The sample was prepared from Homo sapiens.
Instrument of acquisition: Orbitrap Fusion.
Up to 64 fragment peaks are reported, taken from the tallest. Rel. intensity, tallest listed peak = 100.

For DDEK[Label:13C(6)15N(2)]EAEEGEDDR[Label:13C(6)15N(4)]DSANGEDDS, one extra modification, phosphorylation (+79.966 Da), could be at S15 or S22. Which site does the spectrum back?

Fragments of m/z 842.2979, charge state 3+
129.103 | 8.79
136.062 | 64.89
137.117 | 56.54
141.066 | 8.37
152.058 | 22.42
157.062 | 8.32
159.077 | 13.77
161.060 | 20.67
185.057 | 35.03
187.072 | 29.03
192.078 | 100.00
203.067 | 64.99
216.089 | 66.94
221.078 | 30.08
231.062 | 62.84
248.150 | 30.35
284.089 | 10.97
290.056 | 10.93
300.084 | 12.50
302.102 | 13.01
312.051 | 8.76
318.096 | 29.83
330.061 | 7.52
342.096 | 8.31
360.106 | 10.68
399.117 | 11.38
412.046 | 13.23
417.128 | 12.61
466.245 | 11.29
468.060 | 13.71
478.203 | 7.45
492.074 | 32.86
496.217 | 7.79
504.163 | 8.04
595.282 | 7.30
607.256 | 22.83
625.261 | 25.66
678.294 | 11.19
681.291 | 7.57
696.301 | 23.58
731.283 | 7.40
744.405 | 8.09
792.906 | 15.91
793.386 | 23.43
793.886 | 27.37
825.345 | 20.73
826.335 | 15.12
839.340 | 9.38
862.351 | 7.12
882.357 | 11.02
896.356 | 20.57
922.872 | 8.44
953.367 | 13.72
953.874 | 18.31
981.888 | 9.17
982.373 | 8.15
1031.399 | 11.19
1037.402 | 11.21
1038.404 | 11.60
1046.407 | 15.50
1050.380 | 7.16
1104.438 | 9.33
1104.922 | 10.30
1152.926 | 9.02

Looking at y2 at 221.078 and b20^2 at 1152.926, the match is with S15, not with S22. The modification is placed on S15, which gives DDEK[Label:13C(6)15N(2)]EAEEGEDDR[Label:13C(6)15N(4)]DS[Phospho]ANGEDDS.

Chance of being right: 0.99
Annotation:
y2 +DS	221.08
b2 +DD	231.06
b3 +E	360.11
b4 +K[Label:13C(6)15N(2)]	496.22
b5 +E	625.26
b6 +A	696.30
b7 +E	825.35
b14^2	826.34
b20^2	1152.93
y3-H2O	318.10
y5-H2O	504.16
b3-H2O	342.10
b4-H2O	478.20
b5-H2O	607.26
b6-H2O	678.29
b16-H3PO4^2	896.36
b17-H3PO4^2	953.37
b18-H3PO4^2	981.89
b19-H3PO4^2	1046.41
a2	203.07
internal GED-H2O	284.09
internal GED	302.10
internal GEDD	417.13
internal EK[Label:13C(6)15N(2)]EA	466.25
b17-H3PO4^2 isotope	953.87